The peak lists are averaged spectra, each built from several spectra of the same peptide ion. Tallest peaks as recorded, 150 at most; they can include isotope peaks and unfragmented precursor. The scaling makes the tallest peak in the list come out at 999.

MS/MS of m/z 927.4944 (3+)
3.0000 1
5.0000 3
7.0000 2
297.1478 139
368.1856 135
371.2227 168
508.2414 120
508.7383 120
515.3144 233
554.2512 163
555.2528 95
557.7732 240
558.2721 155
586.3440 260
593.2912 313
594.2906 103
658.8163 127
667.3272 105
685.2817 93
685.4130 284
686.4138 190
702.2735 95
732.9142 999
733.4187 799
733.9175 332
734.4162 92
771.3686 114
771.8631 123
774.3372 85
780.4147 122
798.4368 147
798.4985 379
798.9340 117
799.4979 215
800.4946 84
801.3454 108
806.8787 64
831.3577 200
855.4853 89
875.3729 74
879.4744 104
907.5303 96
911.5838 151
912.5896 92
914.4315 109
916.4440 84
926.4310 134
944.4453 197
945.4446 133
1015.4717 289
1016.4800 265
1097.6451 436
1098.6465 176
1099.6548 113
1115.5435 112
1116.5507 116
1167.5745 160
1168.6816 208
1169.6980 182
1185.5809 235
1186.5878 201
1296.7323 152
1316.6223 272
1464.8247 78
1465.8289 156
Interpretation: SILGAGC[Carbamidomethyl]DGLAVAMPAGAAGELLVAATVPK 0.99
Modified residues: carbamidomethylation on C7
Formula: C121H206N32O38S2
Explained intensity: 72%
Peak assignments:
297.15  internal PAGA
368.19  internal PAGAA
371.22  b4
515.31  y5
586.34  y6
685.41  y7
686.41  y7 13C
732.91  y16²⁺
733.42  y16²⁺ 13C
733.92  y16²⁺ 13C2
734.42  y16²⁺ 13C3
774.34  b8
798.44  y17²⁺
798.50  y8
798.93  y17²⁺ 13C
799.50  y8 13C
800.49  y8 13C2
831.36  b9
911.58  y9
912.59  y9 13C
916.44  a10
944.45  b10
945.44  b10 13C
1015.47  b11
1016.48  b11 13C
1097.65  y11
1098.65  y11 13C
1099.65  y11 13C2
1167.57  b13-H2O
1168.68  y12
1169.70  y12 13C
1185.58  b13
1186.59  b13 13C
1296.73  y14
1316.62  b14
1464.82  y16

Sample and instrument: organism=Zea mays. Fragment ions were generated by CID.